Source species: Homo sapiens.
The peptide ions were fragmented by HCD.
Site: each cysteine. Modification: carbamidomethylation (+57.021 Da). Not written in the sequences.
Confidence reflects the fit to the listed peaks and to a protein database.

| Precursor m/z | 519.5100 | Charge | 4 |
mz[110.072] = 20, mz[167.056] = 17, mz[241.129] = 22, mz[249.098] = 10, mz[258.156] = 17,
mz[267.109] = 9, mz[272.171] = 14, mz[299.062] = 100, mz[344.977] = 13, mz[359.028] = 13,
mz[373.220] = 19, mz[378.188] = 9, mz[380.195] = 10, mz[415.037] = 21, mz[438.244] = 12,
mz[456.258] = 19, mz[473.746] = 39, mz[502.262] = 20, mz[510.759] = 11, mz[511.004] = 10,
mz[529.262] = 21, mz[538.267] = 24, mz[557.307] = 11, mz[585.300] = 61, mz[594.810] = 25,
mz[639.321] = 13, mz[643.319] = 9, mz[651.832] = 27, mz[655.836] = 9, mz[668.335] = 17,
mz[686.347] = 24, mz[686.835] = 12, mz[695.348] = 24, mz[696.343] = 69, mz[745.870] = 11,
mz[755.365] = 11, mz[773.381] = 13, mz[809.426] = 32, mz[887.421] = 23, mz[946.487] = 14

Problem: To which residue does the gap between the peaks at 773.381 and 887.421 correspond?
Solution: Measured gap 114.040 versus residue mass 114.043: a match to asparagine (N).

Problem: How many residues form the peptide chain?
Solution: 18 amino acid residues.

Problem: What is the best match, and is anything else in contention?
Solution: TRPTETSNLEHLGHETPR - 90%

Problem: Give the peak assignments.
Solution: 110.07: immonium H, 241.13: b2-NH3, 249.10: int. EH-H2O, 258.16: b2, 267.11: int. EH, 272.17: y2, 373.22: y3, 378.19: b7-H2O^2+, 380.20: int. LEH, 438.24: b4-H2O, 456.26: b4, 473.75: y8^2+, 502.26: y4, 529.26: y9-H2O^2+, 538.27: y9^2+, 557.31: a5, 585.30: b5, 594.81: y10^2+, 639.32: y5, 643.32: y11-NH3^2+, 651.83: y11^2+, 668.34: b6-H2O, 686.35: b6, 686.84: y12-NH3^2+, 695.35: y12^2+, 696.34: y6, 745.87: y13^2+, 755.37: b7-H2O, 773.38: b7, 809.43: y7, 887.42: b8, 946.49: y8